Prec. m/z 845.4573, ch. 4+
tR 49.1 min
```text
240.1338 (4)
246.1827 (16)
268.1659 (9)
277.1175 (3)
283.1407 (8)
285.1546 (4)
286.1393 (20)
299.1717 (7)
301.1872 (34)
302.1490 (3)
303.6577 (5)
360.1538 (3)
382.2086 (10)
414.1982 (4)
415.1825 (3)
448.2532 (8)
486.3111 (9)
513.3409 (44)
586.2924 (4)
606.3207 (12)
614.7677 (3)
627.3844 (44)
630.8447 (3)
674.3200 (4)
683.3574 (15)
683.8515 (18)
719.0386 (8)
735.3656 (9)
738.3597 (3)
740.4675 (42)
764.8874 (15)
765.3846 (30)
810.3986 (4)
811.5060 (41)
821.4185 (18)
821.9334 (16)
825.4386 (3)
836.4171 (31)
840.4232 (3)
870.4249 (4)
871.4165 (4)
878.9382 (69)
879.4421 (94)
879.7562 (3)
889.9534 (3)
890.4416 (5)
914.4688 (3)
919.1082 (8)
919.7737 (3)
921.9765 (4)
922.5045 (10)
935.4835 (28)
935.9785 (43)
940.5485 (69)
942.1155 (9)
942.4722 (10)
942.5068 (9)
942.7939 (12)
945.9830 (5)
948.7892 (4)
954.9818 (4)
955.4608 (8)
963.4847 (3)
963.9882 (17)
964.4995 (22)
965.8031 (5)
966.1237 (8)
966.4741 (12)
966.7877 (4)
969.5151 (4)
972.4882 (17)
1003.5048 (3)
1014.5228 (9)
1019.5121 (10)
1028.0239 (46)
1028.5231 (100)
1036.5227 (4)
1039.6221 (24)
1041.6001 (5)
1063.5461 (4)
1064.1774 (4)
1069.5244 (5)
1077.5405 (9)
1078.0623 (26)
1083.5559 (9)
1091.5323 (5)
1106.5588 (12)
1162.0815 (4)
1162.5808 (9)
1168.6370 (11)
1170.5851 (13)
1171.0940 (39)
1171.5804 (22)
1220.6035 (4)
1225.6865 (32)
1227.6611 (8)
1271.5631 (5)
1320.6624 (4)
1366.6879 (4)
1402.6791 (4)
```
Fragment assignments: b18(2+) isotope (1028.5231), b15(2+) isotope (879.4421), b15(2+) (878.9382), y9 (940.5485), b18(2+) (1028.0239), y6 (627.3844), y5 (513.3409), b16(2+) isotope (935.9785), y7 (740.4675), y8 (811.5060), y12 (1225.6865), b16(2+) (935.4835), y10 (1039.6221), DIG internal (286.1393), b14(2+) (821.4185), b17(2+) (963.9882), y2 (246.1827), b13(2+) (764.8874), b12(2+) (683.3574), b21(2+) (1170.5851), y11 (1168.6370), b18-NH3(2+) (1019.5121), NPAV internal (382.2086), b19(2+) (1077.5405), PAV internal (268.1659), b10-H2O (1162.5808), b4 (486.3111), b9 (1083.5559), b17-NH3(2+) (955.4608), PGQ internal (283.1407), IGQ internal (299.1717), PGQYID internal (674.3200), b15(3+) (586.2924), b21-NH3(2+) (1162.0815), b8 (969.5151), b15-NH3(2+) (870.4249), DIGQ internal (414.1982), b17-H2O(2+) (954.9818), GQV internal (285.1546), b11-NH3 (1220.6035), GEVE internal (415.1825)
Leading candidate: KLLMPDRDNPGQYIDIGQVGEVEAINPAVVK - fairly high
Molecular formula: C149H244N40O47S
Calculated monoisotopic mass: 3377.7653 Da
Precursor error: +10.3 ppm
Matched intensity: 64%
Backbone bonds with an ion: 19 of 30
Residues the ladder does not order: K1-M4, P5-D8, P10-Q12, P27-V29, V30-K31

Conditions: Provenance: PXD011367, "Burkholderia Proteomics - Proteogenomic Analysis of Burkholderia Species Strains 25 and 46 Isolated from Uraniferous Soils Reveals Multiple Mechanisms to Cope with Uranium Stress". Sampled organism(s): Burkholderia sp. H5.7(2011). Sample conditions: strain: SRS-46; genome: SAMN08567954; material: cells; treatment: uranyl nitrate; dose: 1000 µM uranium; time: 1 day; medium: 4 M medium with 0.04% yeast extract. The peptides result from digestion with trypsin. MS used: Q Exactive.